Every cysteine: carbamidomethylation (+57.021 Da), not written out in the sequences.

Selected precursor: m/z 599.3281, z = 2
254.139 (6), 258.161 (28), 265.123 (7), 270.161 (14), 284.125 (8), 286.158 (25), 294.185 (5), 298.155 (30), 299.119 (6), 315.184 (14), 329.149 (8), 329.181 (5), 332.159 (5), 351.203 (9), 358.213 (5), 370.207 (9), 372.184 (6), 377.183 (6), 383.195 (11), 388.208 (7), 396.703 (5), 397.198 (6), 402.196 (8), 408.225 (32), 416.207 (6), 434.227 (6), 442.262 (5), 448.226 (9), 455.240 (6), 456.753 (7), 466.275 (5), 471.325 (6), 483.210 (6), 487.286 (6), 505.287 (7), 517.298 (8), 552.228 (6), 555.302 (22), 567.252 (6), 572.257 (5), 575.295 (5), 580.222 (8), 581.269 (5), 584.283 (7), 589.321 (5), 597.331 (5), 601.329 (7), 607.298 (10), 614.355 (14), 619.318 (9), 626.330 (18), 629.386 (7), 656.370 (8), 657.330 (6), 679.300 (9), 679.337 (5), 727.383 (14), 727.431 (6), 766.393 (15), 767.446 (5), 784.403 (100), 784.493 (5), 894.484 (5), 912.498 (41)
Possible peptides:
1. VWKGTAFGGFK: high
PTMs: none
Chemical formula: C59H84N14O13
Share of listed intensity explained: 49%
Bonds covered: 8 of 10
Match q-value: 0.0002
Source protein: S-(hydroxymethyl)glutathione dehydrogenase (A0A8I6YNZ7)
Measured neutral mass: 1196.642 Da
Order not shown by the fragments: V1-W2, F10-K11
Fragment matches: y(2) at 294.19, y(3) at 351.20, y(4) at 408.23, y(5) at 555.30, y(6) at 626.33, y(7) at 727.38, y(8) at 784.40, y(9) at 912.50, y(9)++ at 456.75, b(2) at 286.16, y(8)-H2O at 766.39, y(9)-H2O at 894.48, a(2) at 258.16, internal WK at 315.18, internal GTAF at 377.18

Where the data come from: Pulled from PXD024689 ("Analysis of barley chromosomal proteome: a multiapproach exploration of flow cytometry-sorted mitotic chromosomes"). Sample species: Hordeum vulgare. Experimental condition: strain: Morex. Proteolysis was carried out with trypsin. The experiment used maXis as its mass spectrometer.